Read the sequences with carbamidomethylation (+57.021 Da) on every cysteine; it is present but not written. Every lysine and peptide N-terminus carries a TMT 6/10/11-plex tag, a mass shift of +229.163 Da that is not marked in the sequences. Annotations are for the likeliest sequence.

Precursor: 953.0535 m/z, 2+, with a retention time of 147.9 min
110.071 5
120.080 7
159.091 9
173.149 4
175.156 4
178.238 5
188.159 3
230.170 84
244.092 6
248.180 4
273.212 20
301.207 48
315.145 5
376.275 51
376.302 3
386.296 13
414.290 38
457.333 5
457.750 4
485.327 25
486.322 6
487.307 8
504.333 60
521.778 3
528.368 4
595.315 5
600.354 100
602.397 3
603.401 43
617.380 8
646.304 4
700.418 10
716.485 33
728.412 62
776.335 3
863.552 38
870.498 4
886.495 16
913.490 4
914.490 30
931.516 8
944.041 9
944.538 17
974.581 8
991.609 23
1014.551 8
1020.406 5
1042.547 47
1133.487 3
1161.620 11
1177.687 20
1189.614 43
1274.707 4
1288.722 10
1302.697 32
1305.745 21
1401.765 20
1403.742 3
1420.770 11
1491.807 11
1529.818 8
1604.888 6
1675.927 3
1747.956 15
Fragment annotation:
m/z 376.275: y1 +K
m/z 504.333: y2 +Q
m/z 603.401: y3 +V
m/z 716.485: y4 +L
m/z 863.552: y5 +F
m/z 991.609: y6 +Q
m/z 1177.687: y7 +W
m/z 1305.745: y8 +Q
m/z 1420.770: y9 +D
m/z 1491.807: y10 +A
m/z 1604.888: y11 +L
m/z 301.207: b1 +A
m/z 414.290: b2 +L
m/z 485.327: b3 +A
m/z 600.354: b4 +D
m/z 728.412: b5 +Q
m/z 914.490: b6 +W
m/z 1042.547: b7 +Q
m/z 1189.614: b8 +F
m/z 1302.697: b9 +L
m/z 1401.765: b10 +V
m/z 1529.818: b11 +Q
m/z 486.322: y2-H2O
m/z 487.307: y2-NH3
m/z 974.581: y6-NH3
m/z 1288.722: y8-NH3
m/z 1403.742: y9-NH3
m/z 273.212: a1
m/z 386.296: a2
m/z 457.333: a3
m/z 700.418: a5
m/z 886.495: a6
m/z 1014.551: a7
m/z 1161.620: a8
m/z 1274.707: a9
m/z 944.041: parent-H2O++
m/z 944.538: parent-NH3++
m/z 244.092: DQ internal
m/z 315.145: QW internal
m/z 120.080: imm. F
m/z 159.091: imm. W
m/z 230.170: tag ion
Top hit: ALADQWQFLVQK [almost certain, 99%]
Mods: only the fixed ones
Chemical formula: C84[13C]8H143N19[15N]2O22
Calculated mass: 1904.0926 Da
Mass error: -0.1 ppm
Explained intensity: 91%
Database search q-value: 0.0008
From protein: Spectrin alpha, non-erythrocytic 1 (SPTAN1, A0ABI8AFI9)
Neutral mass: 1904.092 Da
Specificity: one end was not made by the enzyme

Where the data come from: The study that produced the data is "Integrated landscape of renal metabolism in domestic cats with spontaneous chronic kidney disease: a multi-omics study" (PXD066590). The sample analysed here came from Felis catus. Digestion: trypsin. MS used: Orbitrap Fusion Lumos.